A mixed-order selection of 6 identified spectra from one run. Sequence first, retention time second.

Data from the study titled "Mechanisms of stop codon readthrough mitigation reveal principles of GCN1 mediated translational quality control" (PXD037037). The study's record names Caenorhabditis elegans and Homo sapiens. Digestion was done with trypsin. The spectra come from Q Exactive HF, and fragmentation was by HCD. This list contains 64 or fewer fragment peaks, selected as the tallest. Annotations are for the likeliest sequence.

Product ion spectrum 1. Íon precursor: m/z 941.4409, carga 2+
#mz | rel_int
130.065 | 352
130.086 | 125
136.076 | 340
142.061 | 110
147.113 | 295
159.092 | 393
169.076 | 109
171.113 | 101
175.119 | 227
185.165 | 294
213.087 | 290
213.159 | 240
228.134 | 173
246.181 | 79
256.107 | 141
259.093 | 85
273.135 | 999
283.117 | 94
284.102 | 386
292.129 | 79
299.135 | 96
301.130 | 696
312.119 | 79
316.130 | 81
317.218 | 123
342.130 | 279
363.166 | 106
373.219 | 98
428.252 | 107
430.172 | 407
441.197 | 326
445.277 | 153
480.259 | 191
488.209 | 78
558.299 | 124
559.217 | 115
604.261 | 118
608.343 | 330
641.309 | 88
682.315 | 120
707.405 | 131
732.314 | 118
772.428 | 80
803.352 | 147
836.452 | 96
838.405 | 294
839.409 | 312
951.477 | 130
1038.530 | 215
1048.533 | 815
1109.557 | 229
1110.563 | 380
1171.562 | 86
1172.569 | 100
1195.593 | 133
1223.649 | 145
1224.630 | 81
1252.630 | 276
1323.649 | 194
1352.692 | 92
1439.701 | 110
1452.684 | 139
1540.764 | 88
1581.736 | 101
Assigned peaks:
ion	m/z
y1 +K	147.113
y2 +V	246.181
y3 +A	317.218
y4 +Q	445.277
y5 +Y	608.343
y6 +V	707.405
y7 +E	836.452
y8 +D	951.477
y9 +P	1048.533
y10 +F	1195.593
y11 +G	1252.630
y12 +A	1323.649
y13 +E	1452.684
y14 +E	1581.736
b2 +NW	301.130
b3 +E	430.172
b4 +E	559.217
y1-17	130.086
y4-17	428.252
b2-18	283.117
b2-17	284.102
a2	273.135
internal-AV	171.113
internal-PD	213.087
internal-EE	259.093
internal-YQ	292.129
internal-WE	316.130
internal-PDE	342.130
internal-YQA	363.166
internal-PDEV	441.197
internal-PDEVY	604.261
Y immonium	136.076
W immonium	159.092
Ranking:
#1 NWEEAGFPDEVYQAVK, 99%
Apparently also in the isolation window: LVETSEIASIGVSDFSAR (2+, m/z 940.98): y1 175.119, b2 213.159, y4 480.259, y6 682.315, y8 838.405, y11 1109.557
Recorded at 137.8 min

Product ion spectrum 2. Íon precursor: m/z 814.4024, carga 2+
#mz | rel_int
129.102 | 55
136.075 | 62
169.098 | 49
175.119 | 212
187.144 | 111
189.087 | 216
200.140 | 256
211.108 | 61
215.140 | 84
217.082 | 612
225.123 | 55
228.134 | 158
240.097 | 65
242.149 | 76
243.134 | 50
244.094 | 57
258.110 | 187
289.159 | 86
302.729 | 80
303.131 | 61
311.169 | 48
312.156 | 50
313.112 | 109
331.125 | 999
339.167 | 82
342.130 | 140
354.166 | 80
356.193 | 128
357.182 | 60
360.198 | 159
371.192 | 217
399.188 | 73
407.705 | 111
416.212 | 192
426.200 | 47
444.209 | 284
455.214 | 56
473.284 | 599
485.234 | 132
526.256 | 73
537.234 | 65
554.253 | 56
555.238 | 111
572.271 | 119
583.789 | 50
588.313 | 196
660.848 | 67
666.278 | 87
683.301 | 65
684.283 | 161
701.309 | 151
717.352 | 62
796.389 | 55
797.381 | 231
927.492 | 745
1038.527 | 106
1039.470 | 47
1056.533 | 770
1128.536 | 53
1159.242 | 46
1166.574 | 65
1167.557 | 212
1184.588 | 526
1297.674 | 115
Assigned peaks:
ion	m/z
y1 +R	175.119
y2 +N	289.159
y3 +A	360.198
y4 +I	473.284
y5 +D	588.313
y6 +E	717.352
y7(2+) +P	407.705
y8 +I	927.492
y9 +E	1056.533
y10 +Q	1184.588
y11 +L	1297.674
b2 +SE	217.082
b3 +N	331.125
b4 +L	444.209
b5 +Q	572.271
b6 +E	701.309
y7-17(2+)	399.188
y9-18	1038.527
y10-18	1166.574
y10-17	1167.557
y10-18(2+)	583.789
b3-18	313.112
b4-18	426.200
b5-18	554.253
b5-17	555.238
b6-18	683.301
b6-17	684.283
b7-18	796.389
a2	189.087
a3	303.131
a4	416.212
internal-NL-28	200.140
internal-EI-28	215.140
internal-EI-18	225.123
internal-NL	228.134
internal-QE-18	240.097
internal-LQ	242.149
internal-EI	243.134
internal-EN	244.094
internal-QE	258.110
internal-PED	342.130
internal-NLQ	356.193
internal-LQE	371.192
internal-IPED	455.214
internal-ENLQ	485.234
Ranking:
#1 SENLQEIPEDIANR, 99%
Recorded at 103.1 min

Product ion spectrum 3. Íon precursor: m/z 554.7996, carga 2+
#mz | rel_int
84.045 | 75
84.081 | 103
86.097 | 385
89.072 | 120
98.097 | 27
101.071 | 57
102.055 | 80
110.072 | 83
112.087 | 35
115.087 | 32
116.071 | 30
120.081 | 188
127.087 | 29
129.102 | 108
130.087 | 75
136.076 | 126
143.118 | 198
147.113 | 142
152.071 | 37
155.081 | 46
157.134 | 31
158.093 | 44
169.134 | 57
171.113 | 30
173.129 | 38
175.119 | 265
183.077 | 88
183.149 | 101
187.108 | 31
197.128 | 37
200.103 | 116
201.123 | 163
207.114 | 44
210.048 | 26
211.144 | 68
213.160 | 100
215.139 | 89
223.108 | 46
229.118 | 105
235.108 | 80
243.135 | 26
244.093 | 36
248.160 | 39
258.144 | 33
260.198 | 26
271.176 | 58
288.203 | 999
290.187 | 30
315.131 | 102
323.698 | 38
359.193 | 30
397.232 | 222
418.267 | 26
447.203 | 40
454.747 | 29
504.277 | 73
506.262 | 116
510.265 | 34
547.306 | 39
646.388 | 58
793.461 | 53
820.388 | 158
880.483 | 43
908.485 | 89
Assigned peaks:
ion	m/z
y1 +K	147.113
y2 +T	248.160
y4 +GL	418.267
y5 +E	547.306
y6 +V	646.388
y6(2+)	323.698
y8 +AY	880.483
b2 +VE	229.118
y1-18	129.102
y1-17	130.087
a2	201.123
E-18 immonium	84.045
K-17 immonium	84.081
L/I immonium	86.097
E immonium	102.055
Y immonium	136.076
Ranking:
#1 VEAYVEGLTK, 99%
Recorded at 75.2 min

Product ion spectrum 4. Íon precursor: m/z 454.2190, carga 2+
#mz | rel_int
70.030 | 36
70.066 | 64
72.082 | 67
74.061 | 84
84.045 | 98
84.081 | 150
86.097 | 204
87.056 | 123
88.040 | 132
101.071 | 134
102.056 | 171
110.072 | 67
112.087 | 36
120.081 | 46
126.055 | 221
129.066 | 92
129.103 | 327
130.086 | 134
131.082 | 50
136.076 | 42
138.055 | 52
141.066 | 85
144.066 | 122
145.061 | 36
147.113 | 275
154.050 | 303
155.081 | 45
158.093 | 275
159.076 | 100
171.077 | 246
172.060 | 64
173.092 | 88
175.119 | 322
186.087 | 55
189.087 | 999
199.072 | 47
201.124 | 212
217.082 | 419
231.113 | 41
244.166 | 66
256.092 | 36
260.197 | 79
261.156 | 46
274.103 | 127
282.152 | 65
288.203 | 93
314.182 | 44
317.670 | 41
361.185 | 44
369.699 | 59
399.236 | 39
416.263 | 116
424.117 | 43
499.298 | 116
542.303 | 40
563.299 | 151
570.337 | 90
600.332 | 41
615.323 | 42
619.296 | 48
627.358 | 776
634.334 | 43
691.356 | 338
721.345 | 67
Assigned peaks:
ion	m/z
y1 +R	175.119
y2 +L	288.203
y3 +Q	416.263
y4 +M(ox)	563.299
y4(2+)	282.152
y5 +A	634.334
y5(2+)	317.670
y6 +G	691.356
b2 +SE	217.082
b3 +G	274.103
y1-17	158.093
y3-17	399.236
y4-64	499.298
y5-64	570.337
y6-64	627.358
b2-18	199.072
b3-18	256.092
a2	189.087
E-18 immonium	84.045
L/I immonium	86.097
Q immonium	101.071
E immonium	102.056
R-17 immonium	112.087
Ranking:
#1 SEGAM(ox)QLR, 99%
Recorded at 17.0 min

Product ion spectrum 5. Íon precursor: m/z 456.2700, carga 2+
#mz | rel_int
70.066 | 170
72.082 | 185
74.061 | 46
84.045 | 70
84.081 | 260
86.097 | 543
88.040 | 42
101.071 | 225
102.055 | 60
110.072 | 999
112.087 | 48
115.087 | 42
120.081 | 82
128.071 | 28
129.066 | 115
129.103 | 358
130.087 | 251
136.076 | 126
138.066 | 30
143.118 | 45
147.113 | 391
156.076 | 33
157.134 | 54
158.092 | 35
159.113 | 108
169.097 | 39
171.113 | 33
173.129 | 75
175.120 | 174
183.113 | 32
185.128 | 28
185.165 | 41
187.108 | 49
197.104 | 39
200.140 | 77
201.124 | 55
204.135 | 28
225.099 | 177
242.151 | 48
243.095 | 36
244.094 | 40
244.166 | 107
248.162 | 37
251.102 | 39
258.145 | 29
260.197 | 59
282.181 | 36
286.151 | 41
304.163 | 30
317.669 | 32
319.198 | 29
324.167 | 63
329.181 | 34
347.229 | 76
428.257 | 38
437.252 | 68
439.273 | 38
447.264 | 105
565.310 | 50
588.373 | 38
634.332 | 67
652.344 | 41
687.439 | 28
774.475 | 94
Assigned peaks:
ion	m/z
y1 +K	147.113
y2 +L	260.197
y3 +S	347.229
y5 +LQ	588.373
y6 +V	687.439
y7 +S	774.475
b2 +HS	225.099
b3 +V	324.167
b4 +L	437.252
b5 +Q	565.310
b6 +S	652.344
y1-18	129.103
y1-17	130.087
b6-18	634.332
b6-18(2+)	317.669
a2	197.104
prec-18(2+)	447.264
internal-SV-28	159.113
internal-SV-18	169.097
internal-SL-28	173.129
internal-SL-18	183.113
internal-SV	187.108
internal-SL	201.124
internal-LQ	242.151
internal-LQS	329.181
V immonium	72.082
Q-17 immonium	84.045
K-17 immonium	84.081
L/I immonium	86.097
Q immonium	101.071
H immonium	110.072
Ranking:
#1 HSVLQSLK, 99%
Recorded at 40.5 min

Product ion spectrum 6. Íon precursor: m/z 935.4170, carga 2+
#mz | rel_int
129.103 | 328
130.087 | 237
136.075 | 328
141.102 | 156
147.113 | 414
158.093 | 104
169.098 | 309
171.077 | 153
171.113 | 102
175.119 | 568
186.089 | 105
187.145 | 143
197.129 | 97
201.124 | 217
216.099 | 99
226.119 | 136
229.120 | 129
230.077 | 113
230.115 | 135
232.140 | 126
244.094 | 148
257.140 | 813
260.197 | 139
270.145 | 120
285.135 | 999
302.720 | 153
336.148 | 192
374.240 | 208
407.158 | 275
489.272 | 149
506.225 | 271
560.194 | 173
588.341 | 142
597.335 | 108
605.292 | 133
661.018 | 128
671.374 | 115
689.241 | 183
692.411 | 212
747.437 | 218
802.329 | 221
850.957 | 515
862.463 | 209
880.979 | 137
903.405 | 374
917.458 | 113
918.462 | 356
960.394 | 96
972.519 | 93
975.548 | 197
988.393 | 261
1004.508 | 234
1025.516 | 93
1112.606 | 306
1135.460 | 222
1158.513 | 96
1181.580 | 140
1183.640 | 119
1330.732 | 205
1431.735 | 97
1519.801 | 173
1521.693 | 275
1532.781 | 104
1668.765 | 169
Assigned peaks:
ion	m/z
y1 +K	147.113
y2 +L	260.197
y3 +N	374.240
y4 +D	489.272
y5 +V	588.341
y10	1181.580
b2 +HF	285.135
b4 +C(cam)D	560.194
b5 +E	689.241
b6 +L	802.329
b8 +GE	988.393
b9 +F	1135.460
y1-18	129.103
y1-17	130.087
y6-64	671.374
y9-64	1004.508
y13-64	1521.693
y14-64	1668.765
a2	257.140
a8	960.394
Ranking:
#1 HFC(cam)DELGEFM(ox)VDNLK, 99%
Recorded at 120.9 min